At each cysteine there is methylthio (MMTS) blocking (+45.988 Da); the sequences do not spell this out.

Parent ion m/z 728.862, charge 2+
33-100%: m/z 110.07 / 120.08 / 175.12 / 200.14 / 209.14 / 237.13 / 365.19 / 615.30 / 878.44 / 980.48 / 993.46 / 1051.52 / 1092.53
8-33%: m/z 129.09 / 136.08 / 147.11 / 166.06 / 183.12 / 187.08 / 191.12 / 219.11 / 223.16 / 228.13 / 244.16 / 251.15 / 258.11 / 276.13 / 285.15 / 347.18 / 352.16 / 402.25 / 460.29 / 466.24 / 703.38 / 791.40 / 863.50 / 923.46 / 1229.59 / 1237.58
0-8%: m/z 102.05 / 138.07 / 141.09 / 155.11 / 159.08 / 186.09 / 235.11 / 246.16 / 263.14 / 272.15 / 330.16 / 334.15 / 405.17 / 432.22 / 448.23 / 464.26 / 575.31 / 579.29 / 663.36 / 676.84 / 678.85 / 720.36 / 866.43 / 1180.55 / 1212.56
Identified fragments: [(110.07, "imm H"), (136.08, "imm Y"), (175.12, "y1"), (200.14, "a2"), (209.14, "int(HV-CO)"), (223.16, "int(IH-CO)"), (228.13, "b2"), (237.13, "int(HV)"), (251.15, "int(IH)"), (347.18, "b3-H2O"), (352.16, "int(HVD)"), (365.19, "b3"), (402.25, "y3"), (464.26, "b4"), (579.29, "b5"), (615.30, "y10²⁺"), (791.40, "y6"), (878.44, "y7"), (993.46, "y8"), (1092.53, "y9"), (1212.56, "y10-NH3"), (1229.59, "y10")]
Suggested sequence: NIHVDSPYEINR (0.99)
Mods: none; Bond coverage: 7 of 11; Residues the ladder does not order: N1-I2, P7-E9, I10-N11

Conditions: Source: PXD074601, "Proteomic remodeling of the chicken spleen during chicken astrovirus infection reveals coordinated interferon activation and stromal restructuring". Sampled organism(s): Gallus gallus. The sample: strain: specific-pathogen-free White Leghorn; material: spleen; time: 4 days post-infection. Proteolysis was carried out with trypsin. Instrument for these spectra: Q Exactive.